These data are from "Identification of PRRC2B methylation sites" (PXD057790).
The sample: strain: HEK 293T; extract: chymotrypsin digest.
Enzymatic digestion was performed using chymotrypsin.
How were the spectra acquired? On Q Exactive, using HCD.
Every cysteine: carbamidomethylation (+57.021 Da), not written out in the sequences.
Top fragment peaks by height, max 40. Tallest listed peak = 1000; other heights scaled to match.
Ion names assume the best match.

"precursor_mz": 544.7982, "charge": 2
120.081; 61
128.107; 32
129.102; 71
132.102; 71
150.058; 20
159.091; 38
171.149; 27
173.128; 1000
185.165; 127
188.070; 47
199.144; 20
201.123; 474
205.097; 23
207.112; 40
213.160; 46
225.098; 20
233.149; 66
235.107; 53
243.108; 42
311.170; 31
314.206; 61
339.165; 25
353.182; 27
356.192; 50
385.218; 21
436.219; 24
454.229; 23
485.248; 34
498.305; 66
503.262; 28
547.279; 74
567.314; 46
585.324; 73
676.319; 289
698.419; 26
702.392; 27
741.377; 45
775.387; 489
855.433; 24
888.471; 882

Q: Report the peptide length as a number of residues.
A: Residue count: 8.

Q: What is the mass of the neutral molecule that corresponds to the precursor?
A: The calculation (m/z − 1.00728) × 2 returns 1087.582 Da.

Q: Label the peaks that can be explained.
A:
a2+ 173.128
y6+ 888.471
y5+ 775.387
b2+ 201.123
y4+ 676.319
int. VI-CO 185.165
y3+ 547.279
int. IVER 498.305
b3+ 314.206
int. VI 213.160
Imm-W 159.091
b6+ 698.419
y1+ 205.097
int. VER 385.218

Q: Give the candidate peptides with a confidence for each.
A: TVIVERWW - confident

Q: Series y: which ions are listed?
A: y1, y3, y4, y5 and y6.

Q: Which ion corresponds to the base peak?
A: The signal at m/z 173.128 corresponds to a2+, namely the first 2 residues (TV), charge 1+, minus CO.

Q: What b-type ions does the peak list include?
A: b2, b3 and b6.

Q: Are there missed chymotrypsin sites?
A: The enzyme failed to cut after W7, giving a count of 1.